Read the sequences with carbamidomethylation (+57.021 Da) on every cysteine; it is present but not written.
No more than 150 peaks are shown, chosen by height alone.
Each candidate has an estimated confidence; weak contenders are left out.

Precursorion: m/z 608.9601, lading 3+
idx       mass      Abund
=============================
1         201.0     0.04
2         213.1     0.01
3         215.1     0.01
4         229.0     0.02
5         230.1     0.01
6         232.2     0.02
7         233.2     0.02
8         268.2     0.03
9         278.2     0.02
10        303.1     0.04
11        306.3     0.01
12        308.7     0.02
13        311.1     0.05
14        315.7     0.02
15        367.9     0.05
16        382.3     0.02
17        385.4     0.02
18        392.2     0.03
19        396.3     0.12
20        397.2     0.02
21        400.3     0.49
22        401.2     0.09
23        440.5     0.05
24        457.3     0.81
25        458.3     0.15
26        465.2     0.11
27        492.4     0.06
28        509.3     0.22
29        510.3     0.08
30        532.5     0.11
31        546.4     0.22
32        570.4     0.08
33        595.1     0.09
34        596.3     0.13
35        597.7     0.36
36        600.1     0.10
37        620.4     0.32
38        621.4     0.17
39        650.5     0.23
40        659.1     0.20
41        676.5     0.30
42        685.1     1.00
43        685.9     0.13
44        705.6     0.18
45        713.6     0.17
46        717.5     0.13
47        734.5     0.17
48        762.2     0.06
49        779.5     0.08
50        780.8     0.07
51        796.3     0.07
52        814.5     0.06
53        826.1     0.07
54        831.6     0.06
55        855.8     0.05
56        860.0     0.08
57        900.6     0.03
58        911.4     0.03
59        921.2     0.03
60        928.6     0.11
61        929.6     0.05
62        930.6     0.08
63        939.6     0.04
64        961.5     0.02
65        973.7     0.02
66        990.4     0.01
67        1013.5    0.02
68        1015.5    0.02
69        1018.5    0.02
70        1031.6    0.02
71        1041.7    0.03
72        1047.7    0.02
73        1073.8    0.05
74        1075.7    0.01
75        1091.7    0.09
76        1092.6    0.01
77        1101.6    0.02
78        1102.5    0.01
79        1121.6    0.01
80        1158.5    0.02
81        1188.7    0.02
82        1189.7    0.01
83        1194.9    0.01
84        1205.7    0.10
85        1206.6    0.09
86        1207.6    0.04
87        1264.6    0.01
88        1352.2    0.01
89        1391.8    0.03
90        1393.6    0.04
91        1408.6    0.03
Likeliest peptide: GPLQLSW[+31.9898]NYNYGPAGR [45%]; else GPIQLSW[+31.9898]NYNYGPAGR [45%]
The sequence fits with Ile and with Leu.
Fragment annotation, assuming the first: 232.2 y2 | 268.2 b3 | 303.1 y3 | 367.9 y7²⁺ | 396.3 b4 | 397.2 b4+i | 400.3 y4 | 401.2 y4+i | 457.3 y5 | 458.3 y5+i | 465.2 b8²⁺ | 492.4 b5-NH3 | 509.3 b5 | 510.3 b5+i | 546.4 b9²⁺ | 596.3 b6 | 620.4 y6 | 621.4 y6+i | 659.1 y11²⁺ | 685.1 b11²⁺ | 713.6 b12²⁺ | 717.5 y7-NH3 | 734.5 y7 | 779.5 y13²⁺ | 814.5 b7 | 826.1 b15²⁺ | 928.6 b8 | 929.6 b8+i | 1091.7 b9 | 1092.6 b9+i | 1188.7 b10-NH3 | 1189.7 b10-NH3+i | 1205.7 b10 | 1206.6 b10+i | 1408.6 b12-NH3

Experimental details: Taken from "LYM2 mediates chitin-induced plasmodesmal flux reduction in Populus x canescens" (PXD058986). The sample was obtained from Populus tremula x Populus alba. Experimental condition: strain: INRA 717-1B4; material: leaf; extract: chitin bead affinity pull-down, SDS-PAGE gel slice in-gel tryptic digest. Peptides were generated by digestion with trypsin. The measurements were made on LTQ Orbitrap Velos. The fragment scans are low resolution (about ±0.5 m/z).